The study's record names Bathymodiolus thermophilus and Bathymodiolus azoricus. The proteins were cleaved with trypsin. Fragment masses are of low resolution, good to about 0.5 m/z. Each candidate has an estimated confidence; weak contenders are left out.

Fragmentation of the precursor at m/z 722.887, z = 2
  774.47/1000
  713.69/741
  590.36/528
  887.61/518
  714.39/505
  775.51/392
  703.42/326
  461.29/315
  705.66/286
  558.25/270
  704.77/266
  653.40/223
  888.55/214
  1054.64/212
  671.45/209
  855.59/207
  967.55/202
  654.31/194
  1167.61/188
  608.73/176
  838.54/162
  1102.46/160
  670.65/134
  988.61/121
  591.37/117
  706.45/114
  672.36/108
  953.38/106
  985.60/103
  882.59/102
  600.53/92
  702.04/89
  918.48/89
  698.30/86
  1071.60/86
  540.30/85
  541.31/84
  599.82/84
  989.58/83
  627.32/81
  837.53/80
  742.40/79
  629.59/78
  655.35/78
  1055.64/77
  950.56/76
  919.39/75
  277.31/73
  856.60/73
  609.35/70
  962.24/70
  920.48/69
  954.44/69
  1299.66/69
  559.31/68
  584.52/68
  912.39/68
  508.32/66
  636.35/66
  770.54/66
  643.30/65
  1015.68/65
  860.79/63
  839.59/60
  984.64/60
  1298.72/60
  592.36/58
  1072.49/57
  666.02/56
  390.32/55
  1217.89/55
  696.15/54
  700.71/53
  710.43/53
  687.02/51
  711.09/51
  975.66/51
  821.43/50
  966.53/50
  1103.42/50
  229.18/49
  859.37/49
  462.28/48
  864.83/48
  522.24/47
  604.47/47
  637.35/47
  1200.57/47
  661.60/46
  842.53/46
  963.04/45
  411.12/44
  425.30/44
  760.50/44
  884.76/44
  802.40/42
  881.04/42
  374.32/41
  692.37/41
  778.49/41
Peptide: DLNNTIALESNIK
Reliability: almost certain, 99%
Molecular formula: C61H105N17O23; Explained intensity: 57%; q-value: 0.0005; Residues the ladder does not order: D1-L2, N11-I12
Matched peaks: b2 = 229.18 | y3 = 374.32 | y4 = 461.29 | y4 M+1 = 462.28 | b5-H2O = 540.30 | b5 = 558.25 | b5 M+1 = 559.31 | y5 = 590.36 | y5 M+1 = 591.37 | y11-H2O²⁺ = 599.82 | b6-H2O = 653.40 | b6 = 671.45 | b6 M+1 = 672.36 | y6 = 703.42 | parent-H2O²⁺ = 713.69 | b7 = 742.40 | y7 = 774.47 | y7 M+1 = 775.51 | b8-H2O = 837.53 | b8-NH3 = 838.54 | b8-NH3 M+1 = 839.59 | b8 = 855.59 | b8 M+1 = 856.60 | y8 = 887.61 | y8 M+1 = 888.55 | b9-H2O = 966.53 | b9-NH3 = 967.55 | b9 = 984.64 | y9 = 988.61 | y9 M+1 = 989.58 | b10-NH3 = 1054.64 | b10-NH3 M+1 = 1055.64 | b10 = 1071.60 | b10 M+1 = 1072.49 | b11-H2O = 1167.61 | b12 = 1298.72